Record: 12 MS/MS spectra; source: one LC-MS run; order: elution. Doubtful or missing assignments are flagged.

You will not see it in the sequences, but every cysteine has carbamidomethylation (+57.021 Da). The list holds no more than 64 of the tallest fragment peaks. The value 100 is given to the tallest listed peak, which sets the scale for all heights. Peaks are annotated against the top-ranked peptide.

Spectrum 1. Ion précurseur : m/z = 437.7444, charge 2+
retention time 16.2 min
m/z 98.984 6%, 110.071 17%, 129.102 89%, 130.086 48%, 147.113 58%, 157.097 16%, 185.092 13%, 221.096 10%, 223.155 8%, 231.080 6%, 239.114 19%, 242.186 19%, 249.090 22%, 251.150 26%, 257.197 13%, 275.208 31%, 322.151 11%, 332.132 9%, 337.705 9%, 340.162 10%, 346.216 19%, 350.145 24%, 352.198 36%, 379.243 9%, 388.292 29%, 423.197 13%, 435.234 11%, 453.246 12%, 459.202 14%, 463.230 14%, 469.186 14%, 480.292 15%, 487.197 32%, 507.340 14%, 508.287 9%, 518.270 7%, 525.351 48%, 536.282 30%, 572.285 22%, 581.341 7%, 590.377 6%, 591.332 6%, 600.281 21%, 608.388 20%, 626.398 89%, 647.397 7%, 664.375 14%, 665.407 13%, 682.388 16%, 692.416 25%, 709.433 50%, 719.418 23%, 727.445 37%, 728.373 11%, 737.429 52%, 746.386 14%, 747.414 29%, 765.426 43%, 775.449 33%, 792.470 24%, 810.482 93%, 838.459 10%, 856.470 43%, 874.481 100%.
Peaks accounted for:
ion	m/z
imm H	110.071
y1-H2O	129.102
y1-NH3	130.086
y1	147.113
b2-CH4SO	185.092
a2	221.096
b2-H2O	231.080
b2	249.090
y2-H2O	257.197
y2	275.208
TTH-H2O internal	322.151
TTH internal	340.162
THL internal	352.198
HLK internal	379.243
y3	388.292
b4-CH4SO	423.197
TTHL internal	453.246
a4	459.202
b4-H2O	469.186
THLK internal	480.292
b4	487.197
y4-H2O	507.340
y4	525.351
b5-CH4SO	536.282
a5	572.285
b5	600.281
y5-H2O	608.388
y5	626.398
b6-CH4SO	664.375
y6-H2O	709.433
y6	727.445
b6	728.373
precursor	874.481
Ranked matches:
  M[+15.9949]TTHLKK (0.99)

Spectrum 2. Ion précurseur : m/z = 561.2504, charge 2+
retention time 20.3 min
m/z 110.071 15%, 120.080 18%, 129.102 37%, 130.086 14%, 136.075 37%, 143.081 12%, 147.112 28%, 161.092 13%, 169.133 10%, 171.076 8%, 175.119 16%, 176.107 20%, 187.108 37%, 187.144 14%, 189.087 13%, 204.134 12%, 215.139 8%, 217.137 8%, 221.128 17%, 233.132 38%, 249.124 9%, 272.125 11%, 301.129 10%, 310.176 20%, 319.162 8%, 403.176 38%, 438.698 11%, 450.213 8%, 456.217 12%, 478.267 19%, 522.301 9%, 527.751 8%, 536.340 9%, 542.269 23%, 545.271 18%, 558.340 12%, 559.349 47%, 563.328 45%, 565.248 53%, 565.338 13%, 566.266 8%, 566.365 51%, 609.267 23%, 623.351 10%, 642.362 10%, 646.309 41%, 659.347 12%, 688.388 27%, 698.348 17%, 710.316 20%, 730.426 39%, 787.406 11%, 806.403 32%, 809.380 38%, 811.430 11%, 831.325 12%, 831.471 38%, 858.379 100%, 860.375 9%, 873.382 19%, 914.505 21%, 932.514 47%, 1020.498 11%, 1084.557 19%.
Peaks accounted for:
ion	m/z
imm F	120.080
imm Y	136.075
y1	175.119
a2	221.128
b2	249.124
y5-CH4SO	545.271
y5	609.267
y6	710.316
y7-CH4SO	809.380
y7	873.382
Ranked matches:
  FTYTGTEM[+15.9949]R (0.90)
Looks chimeric with: STTTGHLIYK [z=2] - y1 147.112, b2 189.087, y2 310.176, b7 698.348, y6 730.426, b8 811.430, y7 831.471

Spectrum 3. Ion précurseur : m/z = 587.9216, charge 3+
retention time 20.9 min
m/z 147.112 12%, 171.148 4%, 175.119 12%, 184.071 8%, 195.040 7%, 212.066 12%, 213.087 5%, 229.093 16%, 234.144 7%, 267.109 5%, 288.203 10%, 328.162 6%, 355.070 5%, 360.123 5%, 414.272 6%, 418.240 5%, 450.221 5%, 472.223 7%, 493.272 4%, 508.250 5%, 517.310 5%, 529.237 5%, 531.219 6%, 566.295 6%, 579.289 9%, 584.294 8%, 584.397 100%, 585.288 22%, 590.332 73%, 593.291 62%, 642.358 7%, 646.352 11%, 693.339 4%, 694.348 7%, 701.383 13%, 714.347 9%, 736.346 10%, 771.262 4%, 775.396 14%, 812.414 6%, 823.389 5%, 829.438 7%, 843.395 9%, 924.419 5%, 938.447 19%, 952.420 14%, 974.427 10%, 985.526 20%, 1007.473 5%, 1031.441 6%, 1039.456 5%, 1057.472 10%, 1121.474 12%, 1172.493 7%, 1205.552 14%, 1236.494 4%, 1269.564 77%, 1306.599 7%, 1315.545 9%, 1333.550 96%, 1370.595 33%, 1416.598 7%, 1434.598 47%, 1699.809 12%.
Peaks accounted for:
ion	m/z
y1	147.112
b2-NH3	212.066
b2	229.093
b3	328.162
PDM[+15.9949] internal	360.123
b5-H2O	508.250
y5	714.347
y6	843.395
y7	974.427
y8-CH4SO	1057.472
y8	1121.474
y9-CH4SO	1172.493
y9	1236.494
y10-H2O	1315.545
y10	1333.550
y11-CH4SO	1370.595
y11-H2O	1416.598
y11	1434.598
Ranked matches:
  NNVTPDM[+15.9949]MEEM[+15.9949]YKK (0.85)
  NNVTPDMM[+15.9949]EEM[+15.9949]YKK (0.15)
The peaks do not settle the modification site.

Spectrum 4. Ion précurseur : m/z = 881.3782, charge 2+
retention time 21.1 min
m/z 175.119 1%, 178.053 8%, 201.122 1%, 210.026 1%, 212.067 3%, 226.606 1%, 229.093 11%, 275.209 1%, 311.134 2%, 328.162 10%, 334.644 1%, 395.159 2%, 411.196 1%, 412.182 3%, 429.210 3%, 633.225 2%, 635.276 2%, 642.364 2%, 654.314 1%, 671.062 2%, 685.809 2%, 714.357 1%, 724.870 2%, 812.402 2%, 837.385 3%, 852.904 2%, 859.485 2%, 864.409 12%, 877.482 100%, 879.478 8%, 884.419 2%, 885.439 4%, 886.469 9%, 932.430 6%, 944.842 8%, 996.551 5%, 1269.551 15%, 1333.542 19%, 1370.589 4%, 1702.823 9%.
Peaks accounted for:
ion	m/z
b2-NH3	212.067
b2	229.093
y2	275.209
b3-NH3	311.134
b3	328.162
b4-H2O	411.196
b4-NH3	412.182
b4	429.210
y5	714.357
y10-CH4SO	1269.551
y10	1333.542
Ranked matches:
  NNVTPDM[+15.9949]MEEM[+15.9949]YKK (0.45)
  NNVTPDMM[+15.9949]EEM[+15.9949]YKK (0.35)
  NNVTPDM[+15.9949]M[+15.9949]EEMYKK (0.05)
The peaks do not settle the modification site.

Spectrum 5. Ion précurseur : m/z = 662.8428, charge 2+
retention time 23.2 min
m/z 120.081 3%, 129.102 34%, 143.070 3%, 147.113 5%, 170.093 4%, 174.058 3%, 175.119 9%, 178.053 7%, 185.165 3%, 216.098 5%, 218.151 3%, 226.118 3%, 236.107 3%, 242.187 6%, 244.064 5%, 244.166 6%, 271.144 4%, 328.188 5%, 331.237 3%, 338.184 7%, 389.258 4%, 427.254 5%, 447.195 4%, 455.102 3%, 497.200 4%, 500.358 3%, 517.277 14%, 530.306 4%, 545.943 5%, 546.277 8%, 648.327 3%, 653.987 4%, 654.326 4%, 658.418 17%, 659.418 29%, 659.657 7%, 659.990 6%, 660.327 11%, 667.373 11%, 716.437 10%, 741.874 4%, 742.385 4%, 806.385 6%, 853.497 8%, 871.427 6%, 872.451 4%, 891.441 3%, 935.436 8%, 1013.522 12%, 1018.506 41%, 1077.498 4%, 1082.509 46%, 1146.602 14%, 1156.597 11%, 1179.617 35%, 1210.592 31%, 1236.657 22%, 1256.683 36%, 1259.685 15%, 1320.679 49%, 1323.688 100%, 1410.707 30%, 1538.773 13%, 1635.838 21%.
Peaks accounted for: no assignments
Ranked matches: no confident match

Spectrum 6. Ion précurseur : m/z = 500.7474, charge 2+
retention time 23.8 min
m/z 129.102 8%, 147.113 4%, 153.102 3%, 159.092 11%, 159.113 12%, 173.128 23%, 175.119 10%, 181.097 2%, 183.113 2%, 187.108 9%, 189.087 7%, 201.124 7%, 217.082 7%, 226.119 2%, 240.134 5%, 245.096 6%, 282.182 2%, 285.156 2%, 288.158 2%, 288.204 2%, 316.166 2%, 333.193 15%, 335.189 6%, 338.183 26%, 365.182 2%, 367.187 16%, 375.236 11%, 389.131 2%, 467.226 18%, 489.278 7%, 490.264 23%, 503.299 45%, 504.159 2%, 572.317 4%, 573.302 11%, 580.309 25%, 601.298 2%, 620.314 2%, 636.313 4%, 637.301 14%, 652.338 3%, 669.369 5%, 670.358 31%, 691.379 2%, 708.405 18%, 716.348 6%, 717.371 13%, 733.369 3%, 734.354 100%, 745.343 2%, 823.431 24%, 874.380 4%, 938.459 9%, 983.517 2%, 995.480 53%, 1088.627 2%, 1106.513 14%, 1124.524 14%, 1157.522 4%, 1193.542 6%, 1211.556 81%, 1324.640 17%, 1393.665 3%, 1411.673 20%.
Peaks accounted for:
ion	m/z
y1	175.119
a3	240.134
y2	288.204
y6-CH4SO 2+	335.189
b4	365.182
y6 2+	367.187
y3	375.236
y4	489.278
y5-CH4SO	572.317
y5	636.313
y6-CH4SO	669.369
y6	733.369
Ranked matches:
  [-17.0265]-QGVPM[+15.9949]NSLR (0.90)

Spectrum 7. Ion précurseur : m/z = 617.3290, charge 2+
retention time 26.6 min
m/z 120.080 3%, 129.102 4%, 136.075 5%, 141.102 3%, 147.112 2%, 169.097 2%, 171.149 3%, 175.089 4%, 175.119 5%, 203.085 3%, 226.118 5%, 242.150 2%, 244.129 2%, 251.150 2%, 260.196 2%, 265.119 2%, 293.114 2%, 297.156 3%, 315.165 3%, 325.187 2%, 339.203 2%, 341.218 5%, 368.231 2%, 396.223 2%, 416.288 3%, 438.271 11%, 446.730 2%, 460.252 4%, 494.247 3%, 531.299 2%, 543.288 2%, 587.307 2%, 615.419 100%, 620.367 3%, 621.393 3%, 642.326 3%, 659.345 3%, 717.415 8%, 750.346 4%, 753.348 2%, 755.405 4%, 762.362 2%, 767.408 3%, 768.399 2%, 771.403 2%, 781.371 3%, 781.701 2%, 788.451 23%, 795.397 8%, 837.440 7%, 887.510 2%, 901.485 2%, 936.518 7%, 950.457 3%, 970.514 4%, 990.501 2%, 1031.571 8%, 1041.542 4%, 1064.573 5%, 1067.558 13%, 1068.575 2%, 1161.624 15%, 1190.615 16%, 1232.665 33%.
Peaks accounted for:
ion	m/z
y1-H2O	129.102
y1	147.112
a2	175.089
b2	203.085
y2	260.196
y4	416.288
y12-NH3 2+	543.288
y7	717.415
y8	788.451
y9	887.510
y11	1031.571
Ranked matches:
  MASGVAVSDGVIK (0.90)

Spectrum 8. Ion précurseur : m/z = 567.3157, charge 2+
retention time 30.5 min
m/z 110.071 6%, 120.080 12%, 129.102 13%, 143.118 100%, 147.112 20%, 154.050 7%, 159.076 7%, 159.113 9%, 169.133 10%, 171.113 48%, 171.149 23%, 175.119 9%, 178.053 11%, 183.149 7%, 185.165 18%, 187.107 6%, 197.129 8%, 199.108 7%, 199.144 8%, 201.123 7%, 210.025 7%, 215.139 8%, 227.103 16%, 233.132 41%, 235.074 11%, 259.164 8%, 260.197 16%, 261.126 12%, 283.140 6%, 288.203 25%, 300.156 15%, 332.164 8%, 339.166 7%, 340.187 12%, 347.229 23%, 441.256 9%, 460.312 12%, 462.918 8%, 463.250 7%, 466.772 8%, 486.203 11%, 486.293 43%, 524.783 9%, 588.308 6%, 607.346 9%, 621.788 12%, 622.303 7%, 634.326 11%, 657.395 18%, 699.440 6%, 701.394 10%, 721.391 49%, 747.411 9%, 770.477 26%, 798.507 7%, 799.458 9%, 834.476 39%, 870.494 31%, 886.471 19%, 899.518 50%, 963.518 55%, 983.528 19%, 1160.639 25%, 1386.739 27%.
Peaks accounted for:
ion	m/z
y1-H2O	129.102
a2	143.118
y1	147.112
b2	171.113
y2	260.197
b3	300.156
y3	347.229
y4	460.312
y5	607.346
y6-CH4SO	657.395
y6	721.391
y7-CH4SO	770.477
y7	834.476
y8-CH4SO	899.518
y8	963.518
Ranked matches:
  AVELNM[+15.9949]ISLK (0.99)
Looks chimeric with: FPGQLNADLR [z=2] - y1 175.119, y2 288.203, y5 588.308, y6 701.394, y8 886.471, y9 983.528

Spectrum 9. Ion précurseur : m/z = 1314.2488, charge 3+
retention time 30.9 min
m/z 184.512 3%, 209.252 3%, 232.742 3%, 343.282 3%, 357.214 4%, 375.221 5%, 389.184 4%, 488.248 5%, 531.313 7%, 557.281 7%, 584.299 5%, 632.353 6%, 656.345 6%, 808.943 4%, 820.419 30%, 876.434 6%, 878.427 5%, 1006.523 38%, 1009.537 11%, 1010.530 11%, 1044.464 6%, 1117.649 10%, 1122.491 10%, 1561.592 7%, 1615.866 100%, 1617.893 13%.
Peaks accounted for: no assignments
Ranked matches: unidentified

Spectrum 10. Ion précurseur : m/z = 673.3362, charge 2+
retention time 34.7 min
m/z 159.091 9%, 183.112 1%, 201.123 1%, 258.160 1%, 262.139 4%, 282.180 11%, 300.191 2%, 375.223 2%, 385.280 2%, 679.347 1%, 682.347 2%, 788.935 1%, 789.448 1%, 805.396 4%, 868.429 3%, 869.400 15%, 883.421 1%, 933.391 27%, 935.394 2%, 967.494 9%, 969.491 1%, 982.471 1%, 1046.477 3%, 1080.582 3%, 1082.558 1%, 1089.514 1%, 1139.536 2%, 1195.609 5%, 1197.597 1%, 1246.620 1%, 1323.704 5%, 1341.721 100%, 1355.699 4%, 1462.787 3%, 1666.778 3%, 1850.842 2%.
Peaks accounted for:
ion	m/z
b2-H2O	183.112
b2	201.123
b3-H2O	282.180
b3	300.191
y7-CH4SO	869.400
y7	933.391
b8	967.494
y8	1046.477
Ranked matches:
  VTVIPFYM[+15.9949]GM[+15.9949]R (0.99)

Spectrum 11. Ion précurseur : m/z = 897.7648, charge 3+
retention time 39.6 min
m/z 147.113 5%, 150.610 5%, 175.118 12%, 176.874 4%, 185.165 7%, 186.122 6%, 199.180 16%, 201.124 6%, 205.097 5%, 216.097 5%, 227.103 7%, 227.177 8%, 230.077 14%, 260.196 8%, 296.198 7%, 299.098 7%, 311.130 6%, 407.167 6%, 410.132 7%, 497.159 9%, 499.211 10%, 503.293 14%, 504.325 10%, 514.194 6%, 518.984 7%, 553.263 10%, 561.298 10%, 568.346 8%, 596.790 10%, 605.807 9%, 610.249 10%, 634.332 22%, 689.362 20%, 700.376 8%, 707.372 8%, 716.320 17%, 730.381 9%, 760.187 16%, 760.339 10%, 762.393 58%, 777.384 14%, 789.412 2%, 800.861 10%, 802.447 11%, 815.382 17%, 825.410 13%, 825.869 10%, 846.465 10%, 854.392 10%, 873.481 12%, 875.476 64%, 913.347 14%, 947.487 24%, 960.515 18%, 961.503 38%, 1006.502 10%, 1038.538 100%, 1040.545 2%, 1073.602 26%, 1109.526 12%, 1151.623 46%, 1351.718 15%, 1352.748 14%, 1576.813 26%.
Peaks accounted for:
ion	m/z
y1	175.118
b5-H2O	553.263
y5	561.298
y6	689.362
y14-H2O 2+	700.376
y7	802.447
y8	873.481
y9	960.515
y10	1073.602
Ranked matches:
  QLAEEPM[+15.9949]DTDQGSTVLSAIQSEVAR (0.90)

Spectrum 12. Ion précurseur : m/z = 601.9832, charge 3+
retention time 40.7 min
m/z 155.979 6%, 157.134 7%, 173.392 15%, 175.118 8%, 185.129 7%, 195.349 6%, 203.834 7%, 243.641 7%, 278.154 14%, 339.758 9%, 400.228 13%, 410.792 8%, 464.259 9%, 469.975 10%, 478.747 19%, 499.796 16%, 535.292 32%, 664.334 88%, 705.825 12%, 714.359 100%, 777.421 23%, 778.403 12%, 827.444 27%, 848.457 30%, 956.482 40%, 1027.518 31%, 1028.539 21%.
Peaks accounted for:
ion	m/z
AI-CO internal	157.134
AI internal	185.129
y2	278.154
y4	464.259
b8 2+	478.747
y5	535.292
y6	664.334
b6	714.359
y7	777.421
b7	827.444
y8	848.457
b8	956.482
b9	1027.518
Ranked matches:
  TIRPMDIEAIEASVMK (0.99)

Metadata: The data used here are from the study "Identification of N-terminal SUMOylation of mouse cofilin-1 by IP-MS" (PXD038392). The material is from Mus musculus. Neuro-2a cells transfected (His-SUMO1 E95R or Myc-Naa60), denaturing lysis, anti-CFL1 immunoprecipitation, TFA elution, trypsin digestion; nano C18 60 min gradient on Q Exactive HF, DDA HCD, PEAKS search with QTGG remnant. The sample: strain: Neuro-2a; material: cells; time: 24 h post transfection; medium: DMEM high glucose with 10% FBS; extract: anti-cofilin-1 immunoprecipitate, trypsin digest. The protein sample was treated with trypsin for digestion. For these measurements the instrument was Q Exactive HF.